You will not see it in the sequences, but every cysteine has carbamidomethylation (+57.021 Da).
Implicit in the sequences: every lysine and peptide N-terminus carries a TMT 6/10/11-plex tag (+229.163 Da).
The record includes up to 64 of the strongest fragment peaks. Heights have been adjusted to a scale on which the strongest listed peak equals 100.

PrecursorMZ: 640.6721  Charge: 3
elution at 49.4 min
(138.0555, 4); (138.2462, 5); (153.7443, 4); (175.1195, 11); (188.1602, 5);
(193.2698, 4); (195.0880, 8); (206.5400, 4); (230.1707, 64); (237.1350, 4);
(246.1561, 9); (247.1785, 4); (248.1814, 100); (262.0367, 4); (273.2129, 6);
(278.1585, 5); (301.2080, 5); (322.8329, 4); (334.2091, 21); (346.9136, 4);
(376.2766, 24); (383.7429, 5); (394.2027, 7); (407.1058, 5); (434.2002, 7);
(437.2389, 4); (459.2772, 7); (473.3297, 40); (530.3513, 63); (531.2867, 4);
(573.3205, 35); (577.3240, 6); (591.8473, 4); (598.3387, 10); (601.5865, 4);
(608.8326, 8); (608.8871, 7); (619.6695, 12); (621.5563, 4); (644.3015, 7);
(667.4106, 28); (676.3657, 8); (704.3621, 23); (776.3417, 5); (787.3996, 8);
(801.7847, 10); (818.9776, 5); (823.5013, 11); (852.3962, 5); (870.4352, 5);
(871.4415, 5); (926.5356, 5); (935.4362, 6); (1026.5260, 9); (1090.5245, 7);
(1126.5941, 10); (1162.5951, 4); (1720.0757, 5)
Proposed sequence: AGTNMM[Oxidation]M[Oxidation]VGVHGPK [high, 95%]
PTMs: oxidation on M6 and oxidation on M7
Chemical formula: C75[13C]8H140N20[15N]2O23S3
Mass error: +5.8 ppm
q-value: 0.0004
Species: Mus musculus
Measured neutral mass: 1918.994 Da
Residues the ladder does not order: G2-T3, M6-V8
Assignments: 230.1707 (whole tag), 530.3513 (y3), 473.3297 (y2), 573.3205 (b4), 667.4106 (y4), 376.2766 (y1), 704.3621 (b5), 334.2091 (y4++), 823.5013 (y6), 676.3657 (a5), 787.3996 (b6-CH4SO), 1090.5245 (b9-CH4SO), 459.2772 (b3), 273.2129 (a1), 383.7429 (y5++), 301.2080 (b1)

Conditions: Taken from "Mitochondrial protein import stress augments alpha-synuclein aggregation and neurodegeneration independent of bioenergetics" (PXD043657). Sampled organism(s): Mus musculus. Experimental condition: material: spinal cord, Triton X-100 insoluble fraction; extract: 0.5% Triton X-100 insoluble fraction. The digest was prepared with trypsin. The peptides were measured on Orbitrap Fusion Lumos.